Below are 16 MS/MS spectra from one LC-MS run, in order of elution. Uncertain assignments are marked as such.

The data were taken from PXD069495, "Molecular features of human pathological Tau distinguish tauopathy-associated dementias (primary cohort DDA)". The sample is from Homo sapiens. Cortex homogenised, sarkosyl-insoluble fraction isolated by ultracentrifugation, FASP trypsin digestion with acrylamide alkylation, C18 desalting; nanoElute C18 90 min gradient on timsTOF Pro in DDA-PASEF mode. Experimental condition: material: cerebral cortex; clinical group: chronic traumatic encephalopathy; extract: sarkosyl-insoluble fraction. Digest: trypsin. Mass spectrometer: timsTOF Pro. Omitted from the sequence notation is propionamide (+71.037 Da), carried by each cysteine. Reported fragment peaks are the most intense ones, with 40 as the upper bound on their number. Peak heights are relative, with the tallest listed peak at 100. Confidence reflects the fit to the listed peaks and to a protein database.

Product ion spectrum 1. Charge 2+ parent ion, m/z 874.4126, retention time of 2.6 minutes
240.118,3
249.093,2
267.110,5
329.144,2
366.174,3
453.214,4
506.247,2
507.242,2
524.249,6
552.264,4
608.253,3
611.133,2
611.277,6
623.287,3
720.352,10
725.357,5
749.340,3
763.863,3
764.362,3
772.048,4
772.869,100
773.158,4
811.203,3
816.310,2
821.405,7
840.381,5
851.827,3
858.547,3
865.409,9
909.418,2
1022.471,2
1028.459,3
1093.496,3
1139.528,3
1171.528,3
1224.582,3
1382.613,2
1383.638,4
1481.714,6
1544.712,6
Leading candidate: HEVSASTQSTPAS[HexNAc]SR [weak, 45%]; or HEVSASTQSTPASS[HexNAc]R [weak, 45%]
Same sequence; the site is what is uncertain.
Organism: Homo sapiens
Fragment matches, taking the likeliest candidate:
- 267.110: b2
- 366.174: b3
- 453.214: b4
- 524.249: b5
- 552.264: y3
- 611.277: b6
- 623.287: y4
- 720.352: y5
- 821.405: y6
- 840.381: b8
- 865.409: p-H2O 2+
- 909.418: b9-H2O
- 1028.459: b10
- 1224.582: y10
- 1382.613: y12
- 1481.714: y13

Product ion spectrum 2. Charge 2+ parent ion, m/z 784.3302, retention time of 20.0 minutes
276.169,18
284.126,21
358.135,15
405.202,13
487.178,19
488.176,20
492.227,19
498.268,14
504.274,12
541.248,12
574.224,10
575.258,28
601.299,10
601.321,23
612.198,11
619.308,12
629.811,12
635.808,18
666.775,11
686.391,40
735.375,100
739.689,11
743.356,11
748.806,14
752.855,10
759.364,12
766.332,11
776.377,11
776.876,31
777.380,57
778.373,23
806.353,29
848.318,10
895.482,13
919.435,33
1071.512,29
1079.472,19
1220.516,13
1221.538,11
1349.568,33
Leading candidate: NGGEECQGTDLDTR with an M+2 precursor [strong, 90%]
Monoisotopic mass: 1564.6424 Da | Intensity explained: 21% | Cleavages seen: 6 of 13 | Organism: Homo sapiens
Fragment matches:
- 276.169: y2
- 358.135: b4
- 487.178: b5
- 504.274: y4
- 601.299: y5-H2O
- 619.308: y5
- 759.364: y7-H2O
- 777.380: y7
- 1079.472: y9

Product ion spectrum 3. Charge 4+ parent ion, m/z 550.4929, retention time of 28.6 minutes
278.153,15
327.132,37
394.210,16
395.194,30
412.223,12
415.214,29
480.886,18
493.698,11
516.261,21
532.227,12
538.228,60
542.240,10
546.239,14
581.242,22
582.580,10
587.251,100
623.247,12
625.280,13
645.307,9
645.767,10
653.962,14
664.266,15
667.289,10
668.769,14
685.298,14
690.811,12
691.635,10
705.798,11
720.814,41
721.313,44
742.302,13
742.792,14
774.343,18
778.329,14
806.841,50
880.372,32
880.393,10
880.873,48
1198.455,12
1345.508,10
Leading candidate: [Glu->pyro-Glu]-EQSIFGDHRDEEEETHMK [moderate, 65%]
Fragment matches:
- 278.153: y2
- 327.132: b3
- 415.214: y3
- 516.261: y4
- 538.228: y13 3+
- 546.239: p-NH3 4+
- 587.251: y14 3+
- 645.307: y5
- 653.962: y16 3+
- 720.814: y11 2+
- 721.313: y11 2+ isotope
- 742.302: b7-NH3
- 774.343: y6
- 778.329: y12 2+
- 806.841: y13 2+
- 880.372: y14 2+
- 880.873: y14 2+ isotope

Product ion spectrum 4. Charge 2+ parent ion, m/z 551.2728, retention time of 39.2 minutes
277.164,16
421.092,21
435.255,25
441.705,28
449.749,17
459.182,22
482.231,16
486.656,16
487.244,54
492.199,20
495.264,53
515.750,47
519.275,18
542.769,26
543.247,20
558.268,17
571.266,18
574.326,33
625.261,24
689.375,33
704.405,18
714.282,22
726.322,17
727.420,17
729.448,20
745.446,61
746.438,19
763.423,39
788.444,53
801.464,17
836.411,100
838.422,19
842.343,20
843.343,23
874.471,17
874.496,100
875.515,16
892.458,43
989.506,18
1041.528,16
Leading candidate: AGHFDAENIK [very strong, 99%]
Monoisotopic mass: 1100.5251 Da | Intensity explained: 21% | Cleavages seen: 5 of 9 | Organism: Homo sapiens
Fragment matches:
- 487.244: y8 2+
- 515.750: y9 2+
- 574.326: y5
- 836.411: y7
- 842.343: b8

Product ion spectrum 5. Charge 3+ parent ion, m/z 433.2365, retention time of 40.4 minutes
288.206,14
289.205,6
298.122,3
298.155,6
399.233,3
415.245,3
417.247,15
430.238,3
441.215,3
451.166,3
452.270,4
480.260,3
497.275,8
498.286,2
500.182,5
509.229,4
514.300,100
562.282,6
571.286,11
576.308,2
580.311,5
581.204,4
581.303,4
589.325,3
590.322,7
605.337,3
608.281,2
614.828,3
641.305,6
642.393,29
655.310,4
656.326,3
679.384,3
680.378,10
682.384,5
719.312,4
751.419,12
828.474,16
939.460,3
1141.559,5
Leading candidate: ALS[Dehydrated]SEWKPEIR [very weak, 30%]; or ALSS[Dehydrated]EWKPEIR [very weak, 30%]; or ALSSE[Dehydrated]WKPEIR [very weak, 25%]
Same sequence; the site is what is uncertain.
Organism: Homo sapiens
Fragment matches, taking the likeliest candidate:
- 288.206: y2
- 399.233: y3-H2O
- 417.247: y3
- 497.275: y4-NH3
- 514.300: y4
- 642.393: y5
- 828.474: y6

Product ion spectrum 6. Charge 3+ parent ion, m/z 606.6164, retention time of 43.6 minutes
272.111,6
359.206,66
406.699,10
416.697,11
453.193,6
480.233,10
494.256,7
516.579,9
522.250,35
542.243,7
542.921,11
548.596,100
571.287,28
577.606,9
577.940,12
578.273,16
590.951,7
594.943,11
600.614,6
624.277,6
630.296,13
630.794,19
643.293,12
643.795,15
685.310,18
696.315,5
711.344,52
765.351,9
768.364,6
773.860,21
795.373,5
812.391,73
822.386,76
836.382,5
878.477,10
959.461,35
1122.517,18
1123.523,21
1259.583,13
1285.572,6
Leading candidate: SSPCIHYFTGT[Dehydrated]PDPSR [strong, 85%]
Monoisotopic mass: 1816.8203 Da | Intensity explained: 83% | Cleavages seen: 10 of 15 | Organism: Homo sapiens
Fragment matches:
- 359.206: y3
- 406.699: y8 2+
- 480.233: y9 2+
- 522.250: internal-PCIH
- 548.596: y14 3+
- 571.287: y5
- 577.606: y15 3+
- 577.940: y15 3+ isotope
- 578.273: y15 3+ 2nd isotope
- 600.614: p-H2O 3+
- 624.277: b11 2+
- 630.296: y11 2+
- 630.794: y11 2+ isotope
- 685.310: internal-PCIHY
- 696.315: b6
- 711.344: y7
- 765.351: y13-NH3 2+
- 773.860: y13 2+
- 812.391: y8
- 822.386: y14 2+
- 959.461: y9
- 1122.517: y10
- 1123.523: y10 isotope
- 1259.583: y11

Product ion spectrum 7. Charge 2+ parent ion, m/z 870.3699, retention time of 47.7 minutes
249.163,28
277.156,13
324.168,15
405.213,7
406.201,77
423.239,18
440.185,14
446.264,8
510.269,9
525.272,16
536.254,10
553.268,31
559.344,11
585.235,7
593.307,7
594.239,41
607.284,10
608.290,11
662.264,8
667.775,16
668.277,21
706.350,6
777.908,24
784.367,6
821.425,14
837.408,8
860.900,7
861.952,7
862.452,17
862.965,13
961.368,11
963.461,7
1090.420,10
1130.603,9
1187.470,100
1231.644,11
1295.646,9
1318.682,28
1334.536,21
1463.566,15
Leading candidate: IYEFPET[Dehydrated]DDEEENK [very weak, 10%]; or IYEFPETD[Dehydrated]DEEENK [very weak, 5%]; or IYEFPETDD[Dehydrated]EEENK [very weak, 5%]; or IYEFPETDDE[Dehydrated]EENK [very weak, 5%]
Same sequence; the site is what is uncertain.
Fragment matches, taking the likeliest candidate:
- 249.163: a2
- 277.156: b2
- 406.201: b3
- 440.185: internal-YEF
- 525.272: a4
- 553.268: b4
- 585.235: y10-H2O 2+
- 594.239: y10 2+
- 667.775: y11 2+
- 668.277: y11 2+ isotope
- 961.368: y8
- 1090.420: y9
- 1187.470: y10
- 1334.536: y11
- 1463.566: y12

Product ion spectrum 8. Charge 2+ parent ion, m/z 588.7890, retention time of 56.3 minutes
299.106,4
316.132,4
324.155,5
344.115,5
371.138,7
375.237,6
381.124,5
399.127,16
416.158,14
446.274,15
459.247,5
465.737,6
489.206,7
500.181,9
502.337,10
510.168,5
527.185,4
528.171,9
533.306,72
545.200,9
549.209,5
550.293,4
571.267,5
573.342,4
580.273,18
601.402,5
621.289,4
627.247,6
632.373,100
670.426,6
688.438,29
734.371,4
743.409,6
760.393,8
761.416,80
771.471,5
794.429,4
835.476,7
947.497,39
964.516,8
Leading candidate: NN[Deamidated]WEVSALSR [moderate, 70%]; or N[Deamidated]NWEVSALSR [very weak, 25%]
Same sequence; the site is what is uncertain.
Organism: Homo sapiens
Fragment matches, taking the likeliest candidate:
- 316.132: internal-WE
- 375.237: y3
- 399.127: b3-NH3
- 416.158: b3
- 446.274: y4
- 465.737: y8-NH3 2+
- 527.185: b4-H2O
- 528.171: b4-NH3
- 533.306: y5
- 545.200: b4
- 580.273: p-NH3 2+
- 627.247: b5-NH3
- 632.373: y6
- 743.409: y7-H2O
- 761.416: y7
- 947.497: y8

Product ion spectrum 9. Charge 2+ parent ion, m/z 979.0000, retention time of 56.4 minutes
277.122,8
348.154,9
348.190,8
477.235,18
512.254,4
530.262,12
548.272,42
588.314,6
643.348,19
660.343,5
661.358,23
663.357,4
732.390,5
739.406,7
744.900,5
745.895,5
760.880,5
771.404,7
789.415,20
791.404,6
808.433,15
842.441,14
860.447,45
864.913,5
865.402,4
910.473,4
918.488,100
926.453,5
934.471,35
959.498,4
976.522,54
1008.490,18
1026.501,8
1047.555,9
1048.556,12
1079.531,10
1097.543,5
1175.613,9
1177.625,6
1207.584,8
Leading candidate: TVFEALQAP[Oxidation]ACHENLVK [weak, 40%]
Fragment matches:
- 348.154: internal-FEA
- 348.190: b3
- 477.235: b4
- 530.262: b5-H2O
- 548.272: b5
- 643.348: b6-H2O
- 661.358: b6
- 739.406: y6
- 771.404: b7-H2O
- 789.415: b7
- 842.441: b8-H2O
- 860.447: b8
- 1079.531: y9-H2O
- 1097.543: y9

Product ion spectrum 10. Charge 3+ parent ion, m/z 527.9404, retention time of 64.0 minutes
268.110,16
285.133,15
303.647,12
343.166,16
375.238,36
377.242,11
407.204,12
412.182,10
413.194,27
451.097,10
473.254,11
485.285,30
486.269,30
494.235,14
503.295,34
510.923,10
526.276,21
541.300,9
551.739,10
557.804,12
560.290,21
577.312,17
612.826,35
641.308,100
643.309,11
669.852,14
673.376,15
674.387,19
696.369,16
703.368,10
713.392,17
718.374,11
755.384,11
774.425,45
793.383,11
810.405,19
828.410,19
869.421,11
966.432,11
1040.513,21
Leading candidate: FHQLDIDD[Dehydrated]LQSIR [strong, 90%]
Monoisotopic mass: 1580.7947 Da | Intensity explained: 51% | Cleavages seen: 9 of 12
Fragment matches:
- 285.133: b2
- 375.238: y3
- 413.194: b3
- 485.285: y4-H2O
- 486.269: y4-NH3
- 494.235: internal-HQLD
- 503.295: y4
- 526.276: b4
- 641.308: b5
- 696.369: y6-NH3
- 713.392: y6
- 810.405: y7-H2O
- 828.410: y7
- 869.421: b7
- 966.432: b8

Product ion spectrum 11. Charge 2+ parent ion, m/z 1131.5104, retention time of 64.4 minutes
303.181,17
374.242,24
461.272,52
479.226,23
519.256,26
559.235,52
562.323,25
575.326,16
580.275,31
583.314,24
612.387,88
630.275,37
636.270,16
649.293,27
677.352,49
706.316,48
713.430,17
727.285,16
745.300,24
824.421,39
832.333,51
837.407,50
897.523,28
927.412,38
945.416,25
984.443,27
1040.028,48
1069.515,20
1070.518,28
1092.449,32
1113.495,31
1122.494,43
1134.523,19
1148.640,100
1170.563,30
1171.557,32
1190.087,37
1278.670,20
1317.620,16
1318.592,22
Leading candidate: DLN[Deamidated]SQADSLM[Oxidation]TSSAFDTSQVK [moderate, 70%]; or DLNSQ[Deamidated]ADSLM[Oxidation]TSSAFDTSQVK [very weak, 20%]
Same sequence; the site is what is uncertain.
Organism: Homo sapiens
Fragment matches, taking the likeliest candidate:
- 374.242: y3
- 461.272: y4
- 559.235: b5
- 562.323: y5
- 630.275: b6
- 677.352: y6
- 727.285: b7-H2O
- 745.300: b7
- 824.421: y7
- 832.333: b8
- 927.412: b9-H2O
- 945.416: b9
- 1069.515: y10
- 1092.449: b10
- 1122.494: p-H2O 2+
- 1170.563: y11
- 1171.557: y11 isotope
- 1317.620: y12

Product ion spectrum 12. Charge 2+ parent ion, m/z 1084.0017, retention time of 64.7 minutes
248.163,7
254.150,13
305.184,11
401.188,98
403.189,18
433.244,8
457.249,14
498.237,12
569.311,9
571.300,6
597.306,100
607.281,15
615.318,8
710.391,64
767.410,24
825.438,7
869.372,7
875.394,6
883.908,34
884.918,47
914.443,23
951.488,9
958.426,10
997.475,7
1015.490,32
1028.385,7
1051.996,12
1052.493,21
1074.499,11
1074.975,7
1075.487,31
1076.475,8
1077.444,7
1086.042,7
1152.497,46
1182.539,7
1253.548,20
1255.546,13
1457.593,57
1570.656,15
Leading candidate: [Formyl]-LQMPVLGM[Oxidation]TPADDFCQGTK [strong, 90%]
Monoisotopic mass: 2165.9795 Da | Intensity explained: 79% | Cleavages seen: 12 of 18 | Organism: Homo sapiens
Fragment matches:
- 248.163: y2
- 305.184: y3
- 401.188: b3
- 433.244: y4
- 498.237: b4
- 569.311: a5
- 597.306: b5
- 607.281: y5
- 615.318: internal-PVLGM[Oxidation]T
- 710.391: b6
- 767.410: b7
- 869.372: y7
- 875.394: y16-NH3 2+
- 883.908: y16 2+
- 914.443: b8
- 997.475: b9-H2O
- 1015.490: b9
- 1051.996: p-CH4SO 2+
- 1052.493: p-CH4SO 2+ isotope
- 1074.975: p-H2O 2+
- 1075.487: p-NH3 2+
- 1152.497: y10
- 1253.548: y11
- 1457.593: y13
- 1570.656: y14

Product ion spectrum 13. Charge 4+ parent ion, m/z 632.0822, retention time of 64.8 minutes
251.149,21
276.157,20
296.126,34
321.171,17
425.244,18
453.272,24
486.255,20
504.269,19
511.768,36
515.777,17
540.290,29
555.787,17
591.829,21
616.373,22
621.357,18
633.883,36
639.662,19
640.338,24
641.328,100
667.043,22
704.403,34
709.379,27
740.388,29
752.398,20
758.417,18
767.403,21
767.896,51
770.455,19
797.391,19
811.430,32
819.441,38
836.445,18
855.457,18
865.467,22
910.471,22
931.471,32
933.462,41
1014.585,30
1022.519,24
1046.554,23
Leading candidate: AYS[Dehydrated]PELIVHPVLDSPNAVHEVEK [very weak, 20%]; or AYSPE[Dehydrated]LIVHPVLDSPNAVHEVEK [very weak, 15%]
Same sequence; the site is what is uncertain.
Fragment matches, taking the likeliest candidate:
- 276.157: y2
- 296.126: internal-S[Dehydrated]PE
- 321.171: y5 2+
- 453.272: internal-PELI
- 486.255: y4-H2O
- 504.269: y4
- 511.768: y9 2+
- 641.328: y5
- 740.388: y6
- 752.398: b14 2+
- 767.403: y14 2+
- 811.430: y7
- 855.457: b8
- 1022.519: y9

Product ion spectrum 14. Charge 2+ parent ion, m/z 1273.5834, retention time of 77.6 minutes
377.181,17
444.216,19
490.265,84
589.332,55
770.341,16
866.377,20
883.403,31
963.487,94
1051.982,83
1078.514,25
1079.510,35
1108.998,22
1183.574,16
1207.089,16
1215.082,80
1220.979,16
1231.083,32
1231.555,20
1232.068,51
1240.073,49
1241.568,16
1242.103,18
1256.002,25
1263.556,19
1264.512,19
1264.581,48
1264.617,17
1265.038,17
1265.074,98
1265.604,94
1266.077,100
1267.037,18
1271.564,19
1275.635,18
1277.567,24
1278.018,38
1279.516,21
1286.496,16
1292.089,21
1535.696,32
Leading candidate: TDLNPDNLQGGDDLDPNYVLS[Formyl]SR [very weak, 20%]; or TDLNPDNLQGGDDLDPNYVLSS[Formyl]R [very weak, 20%]
Same sequence; the site is what is uncertain.
Fragment matches, taking the likeliest candidate:
- 377.181: y3
- 444.216: b4
- 490.265: y4
- 589.332: y5
- 770.341: b7
- 866.377: b8-NH3
- 883.403: b8
- 963.487: y8
- 1051.982: y19 2+
- 1078.514: y9
- 1108.998: y20 2+
- 1264.581: p-H2O 2+
- 1265.074: p-NH3 2+
- 1535.696: y14

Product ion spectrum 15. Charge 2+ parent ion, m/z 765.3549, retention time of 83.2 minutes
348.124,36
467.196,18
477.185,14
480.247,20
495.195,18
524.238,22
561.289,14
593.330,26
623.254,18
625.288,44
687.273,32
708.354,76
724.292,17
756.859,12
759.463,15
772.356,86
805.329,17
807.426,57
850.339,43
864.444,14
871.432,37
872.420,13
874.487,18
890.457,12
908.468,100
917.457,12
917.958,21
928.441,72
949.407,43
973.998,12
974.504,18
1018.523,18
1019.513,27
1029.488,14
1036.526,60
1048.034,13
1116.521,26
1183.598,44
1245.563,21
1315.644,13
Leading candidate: no peptide assigned

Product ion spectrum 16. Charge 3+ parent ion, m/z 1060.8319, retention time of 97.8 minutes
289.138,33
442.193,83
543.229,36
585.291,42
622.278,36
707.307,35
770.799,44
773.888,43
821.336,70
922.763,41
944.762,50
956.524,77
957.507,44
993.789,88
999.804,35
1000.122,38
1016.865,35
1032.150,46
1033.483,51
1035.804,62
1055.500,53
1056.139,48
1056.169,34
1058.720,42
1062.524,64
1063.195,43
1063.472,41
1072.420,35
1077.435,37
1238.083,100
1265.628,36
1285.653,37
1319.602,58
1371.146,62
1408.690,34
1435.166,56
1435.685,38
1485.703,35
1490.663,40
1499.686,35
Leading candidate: SPQETYDVYCYVDHLDGD[Dehydrated]VFHLTVPSK [very weak, 10%]; or SPQETYDVYCYVD[Dehydrated]HLDGDVFHLTVPSK [very weak, 10%]; or SPQETYDVYCYVDHLD[Dehydrated]GDVFHLTVPSK [very weak, 10%]; or SPQETYDVYCYVDHLDGDVFHLT[Dehydrated]VPSK [very weak, 5%]
Same sequence; the site is what is uncertain.
Fragment matches, taking the likeliest candidate:
- 442.193: b4
- 821.336: b7
- 1077.435: b18 2+
- 1238.083: y21 2+
- 1319.602: y22 2+